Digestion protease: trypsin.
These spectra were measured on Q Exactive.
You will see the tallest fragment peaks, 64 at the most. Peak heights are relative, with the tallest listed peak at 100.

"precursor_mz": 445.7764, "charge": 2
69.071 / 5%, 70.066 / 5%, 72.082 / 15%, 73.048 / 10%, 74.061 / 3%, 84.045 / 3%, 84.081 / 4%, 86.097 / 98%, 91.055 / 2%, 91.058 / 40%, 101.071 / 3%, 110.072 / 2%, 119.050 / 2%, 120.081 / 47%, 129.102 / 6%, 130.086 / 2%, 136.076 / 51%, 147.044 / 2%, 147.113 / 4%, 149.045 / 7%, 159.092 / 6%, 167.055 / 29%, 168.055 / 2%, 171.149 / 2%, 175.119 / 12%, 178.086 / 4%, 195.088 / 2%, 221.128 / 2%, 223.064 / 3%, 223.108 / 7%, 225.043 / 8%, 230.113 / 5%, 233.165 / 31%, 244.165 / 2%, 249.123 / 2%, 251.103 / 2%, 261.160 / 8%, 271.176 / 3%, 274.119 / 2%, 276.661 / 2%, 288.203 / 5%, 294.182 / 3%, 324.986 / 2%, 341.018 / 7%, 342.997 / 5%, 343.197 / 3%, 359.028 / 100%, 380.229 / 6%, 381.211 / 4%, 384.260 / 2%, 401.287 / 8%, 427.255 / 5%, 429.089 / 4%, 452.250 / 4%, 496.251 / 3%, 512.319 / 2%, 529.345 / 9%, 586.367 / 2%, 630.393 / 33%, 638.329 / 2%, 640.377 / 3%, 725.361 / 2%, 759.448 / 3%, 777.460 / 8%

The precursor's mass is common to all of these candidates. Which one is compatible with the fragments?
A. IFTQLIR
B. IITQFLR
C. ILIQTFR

(A)
Matched b and y ions by option: 7 for A, 3 for B and 2 for C.

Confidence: fairly confident
Fragment annotation: 175.119 = y1 +R, 288.203 = y2 +I, 401.287 = y3 +L, 529.345 = y4 +Q, 630.393 = y5 +T, 777.460 = y6 +F, 261.160 = b2 +IF, 271.176 = y2-NH3, 384.260 = y3-NH3, 512.319 = y4-NH3, 759.448 = y6-H2O, 380.229 = y6-H2O++, 233.165 = a2, 221.128 = internal FT-CO, 230.113 = internal TQ, 249.123 = internal FT, 343.197 = internal TQL, 74.061 = immonium T, 84.045 = immonium Q-NH3, 86.097 = immonium L/I, 101.071 = immonium Q, 120.081 = immonium F
Likely also present: YSWASFK [z=2] - 147.113 = y1, 251.103 = b2, 294.182 = y2, 381.211 = y3, 452.250 = y4, 638.329 = y5, 725.361 = y6